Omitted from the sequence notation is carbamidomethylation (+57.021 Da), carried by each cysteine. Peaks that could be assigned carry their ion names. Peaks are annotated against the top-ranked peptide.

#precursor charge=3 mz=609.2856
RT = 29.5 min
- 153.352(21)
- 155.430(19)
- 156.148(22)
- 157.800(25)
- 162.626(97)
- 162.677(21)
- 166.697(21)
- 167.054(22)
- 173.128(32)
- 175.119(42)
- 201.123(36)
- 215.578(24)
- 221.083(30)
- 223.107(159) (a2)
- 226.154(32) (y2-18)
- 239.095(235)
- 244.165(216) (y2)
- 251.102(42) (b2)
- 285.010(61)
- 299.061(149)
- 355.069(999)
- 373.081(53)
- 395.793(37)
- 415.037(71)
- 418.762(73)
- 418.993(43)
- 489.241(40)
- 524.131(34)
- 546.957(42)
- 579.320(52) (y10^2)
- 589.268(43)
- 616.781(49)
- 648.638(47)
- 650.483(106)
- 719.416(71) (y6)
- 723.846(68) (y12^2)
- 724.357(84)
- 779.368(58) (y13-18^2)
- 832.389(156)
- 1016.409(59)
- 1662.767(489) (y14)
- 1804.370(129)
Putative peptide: YSECEHSTLAEKFPK
Confidence in the match: 0.90
Monoisotopic mass: 1824.8352 Da
Mass error: -0.2 ppm
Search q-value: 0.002
Protein match: MAC-inhibitory protein (LOC113051894, A0A6P6KI30)
Position in protein: 63-77
Measured neutral mass: 1824.835 Da
Residues whose order the peaks leave open: C4-E5, H6-L9, A10-F13, P14-K15

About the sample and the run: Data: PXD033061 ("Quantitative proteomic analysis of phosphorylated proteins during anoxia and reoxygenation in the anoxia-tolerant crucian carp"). Taxon: Carassius carassius. Recorded for this sample: material: brain; extract: phosphopeptides (TiO2 enrichment). Digest: trypsin. Acquired on Q Exactive.